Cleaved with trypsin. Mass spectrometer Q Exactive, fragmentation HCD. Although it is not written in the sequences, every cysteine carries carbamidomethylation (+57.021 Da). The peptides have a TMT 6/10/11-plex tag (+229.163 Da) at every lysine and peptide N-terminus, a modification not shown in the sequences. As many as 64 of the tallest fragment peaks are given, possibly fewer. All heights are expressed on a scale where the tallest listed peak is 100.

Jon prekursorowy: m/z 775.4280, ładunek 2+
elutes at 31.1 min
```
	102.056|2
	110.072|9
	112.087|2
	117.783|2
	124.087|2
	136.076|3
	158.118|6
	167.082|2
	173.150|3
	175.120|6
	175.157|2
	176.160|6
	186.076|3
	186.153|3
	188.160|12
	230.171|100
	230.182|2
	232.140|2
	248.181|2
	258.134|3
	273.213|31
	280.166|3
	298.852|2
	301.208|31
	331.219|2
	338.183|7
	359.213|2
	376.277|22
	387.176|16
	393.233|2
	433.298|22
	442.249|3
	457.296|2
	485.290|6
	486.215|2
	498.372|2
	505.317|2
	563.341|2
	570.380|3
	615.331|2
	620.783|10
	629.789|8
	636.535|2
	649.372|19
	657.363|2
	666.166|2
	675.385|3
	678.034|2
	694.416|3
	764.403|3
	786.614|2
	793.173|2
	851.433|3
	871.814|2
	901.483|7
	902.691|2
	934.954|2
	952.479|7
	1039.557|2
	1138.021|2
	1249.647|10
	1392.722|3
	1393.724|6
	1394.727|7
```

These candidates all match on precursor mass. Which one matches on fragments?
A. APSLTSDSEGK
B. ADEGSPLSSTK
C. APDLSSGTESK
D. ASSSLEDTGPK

A: APSLTSDSEGK.

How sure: very high
Peak assignments:
102.056,imm. E
230.171,tag ion
273.213,a1
301.208,b1
376.277,y1
433.298,y2
457.296,a3
485.290,b3
649.372,y4
764.403,y5
851.433,y6
901.483,b7
952.479,y7
1249.647,y10